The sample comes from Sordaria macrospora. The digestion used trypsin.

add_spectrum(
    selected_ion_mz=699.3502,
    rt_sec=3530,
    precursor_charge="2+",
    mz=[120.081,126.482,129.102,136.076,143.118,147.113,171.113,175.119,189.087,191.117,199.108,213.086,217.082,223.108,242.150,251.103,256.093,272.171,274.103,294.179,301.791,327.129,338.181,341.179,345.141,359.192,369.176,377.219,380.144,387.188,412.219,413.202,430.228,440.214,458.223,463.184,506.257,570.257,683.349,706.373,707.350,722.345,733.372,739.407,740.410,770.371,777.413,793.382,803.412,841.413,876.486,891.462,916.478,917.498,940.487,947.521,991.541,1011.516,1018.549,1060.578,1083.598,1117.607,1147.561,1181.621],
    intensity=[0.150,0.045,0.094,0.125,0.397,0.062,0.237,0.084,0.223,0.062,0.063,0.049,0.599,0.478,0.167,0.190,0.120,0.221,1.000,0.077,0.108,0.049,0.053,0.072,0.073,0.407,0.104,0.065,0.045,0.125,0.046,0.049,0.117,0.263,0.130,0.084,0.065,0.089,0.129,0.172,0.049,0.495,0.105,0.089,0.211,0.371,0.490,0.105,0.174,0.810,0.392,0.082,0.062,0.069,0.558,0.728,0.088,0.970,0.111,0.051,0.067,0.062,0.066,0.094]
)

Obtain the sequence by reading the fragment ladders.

A precursor at m/z 699.3502 with charge 2+ means a neutral mass of 1396.686 Da.

For the y series, read from the C-terminus and start from water plus a proton (19.018):
y1 147.113: +128.095 = K
y2 294.179: +147.066 = F
y4 570.257: +276.078 = a mass that would fit E + M(+15.99)
y5 683.349: +113.092 = L/I
y6 770.371: +87.022 = S
y7 841.413: +71.042 = A
y8 940.487: +99.074 = V
y9 1011.516: +71.029 = A
y11 1181.621: +170.105 = a mass that would fit A + V, or G + L/I
Gap between the last y ion and the whole peptide (MH+): 216.07 = a mass that would fit D + T, or E + S

b series read N-terminus first; origin at a proton (1.007):
b2 217.082: +216.075 = a mass that would fit D + T, or E + S
b3 274.103: +57.021 = G
b4 387.188: +113.085 = L/I
b5 458.223: +71.035 = A

These singly charged ions give only part of the sequence: (216.075 Da)GLAVASL(276.078 Da)FK. Mass does not tell L from I, so L stands for either.

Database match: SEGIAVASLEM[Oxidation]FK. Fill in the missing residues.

216.075 Da is SE, whose residues add up to 216.075.
276.078 Da is EM[Oxidation], whose residues add up to 276.078.
The peptide's calculated mass is 1396.691 Da.

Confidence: 0.99
Peak identities:
b3: 274.103
y9: 1011.516
y7: 841.413
y9-64: 947.521
b2: 217.082
y8: 940.487
y7-64: 777.413
a4: 359.192
GI-28 internal: 143.118
y8-64: 876.486
y6: 770.371
b5-18: 440.214
GI internal: 171.113
a2: 189.087
y6-64: 706.373
GIA internal: 242.150
Imm-F: 120.081
b5: 458.223
y5: 683.349
b4: 387.188
b3-18: 256.093
a5: 430.228
b4-18: 369.176
y11: 1181.621
y1-18: 129.102
y4: 570.257
y2: 294.179
y9(2+): 506.257
y3-64: 377.219
y1: 147.113